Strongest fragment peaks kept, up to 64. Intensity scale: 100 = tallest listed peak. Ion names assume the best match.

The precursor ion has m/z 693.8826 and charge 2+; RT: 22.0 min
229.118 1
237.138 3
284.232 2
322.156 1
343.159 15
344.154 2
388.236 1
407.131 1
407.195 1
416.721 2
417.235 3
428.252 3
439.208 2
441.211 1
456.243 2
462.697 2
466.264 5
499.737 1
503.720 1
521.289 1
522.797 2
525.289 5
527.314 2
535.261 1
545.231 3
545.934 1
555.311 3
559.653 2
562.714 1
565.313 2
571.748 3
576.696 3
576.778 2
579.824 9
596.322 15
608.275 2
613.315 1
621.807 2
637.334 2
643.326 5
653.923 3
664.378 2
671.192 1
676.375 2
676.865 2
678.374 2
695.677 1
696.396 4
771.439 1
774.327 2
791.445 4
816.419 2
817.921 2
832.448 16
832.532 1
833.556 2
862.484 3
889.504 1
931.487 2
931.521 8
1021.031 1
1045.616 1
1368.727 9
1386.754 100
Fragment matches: y_3 = 388.24, y_4 = 525.29, y_5 = 596.32, y_7 = 832.45, y_8 = 931.52, y_8 2+ = 466.26, y_9 2+ = 522.80, y_10 2+ = 579.82, y_11 2+ = 637.33, b_2 = 229.12, b_3 = 343.16, b_4 = 456.24, b_5 = 555.31, b_7 = 791.45, b_8 = 862.48, y_6-NH3 = 678.37, a_5 = 527.31, precursor = 1386.75
Peptide matches:
* IDNLVHVAHNVR: near certain
Formula: C60H99N21O17; Calculated monoisotopic mass: 1385.7528 Da; Error: -1.5 ppm; Matched intensity: 67%; Measured neutral mass: 1385.751 Da; Order not shown by the fragments: H6-V7, N10-R12

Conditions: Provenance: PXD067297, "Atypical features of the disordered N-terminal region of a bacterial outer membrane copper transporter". Derived from Caulobacter vibrioides NA1000. Sample details: strain: NA1000; medium: PYE. Cleavage enzyme: trypsin. These spectra were measured on timsTOF Pro.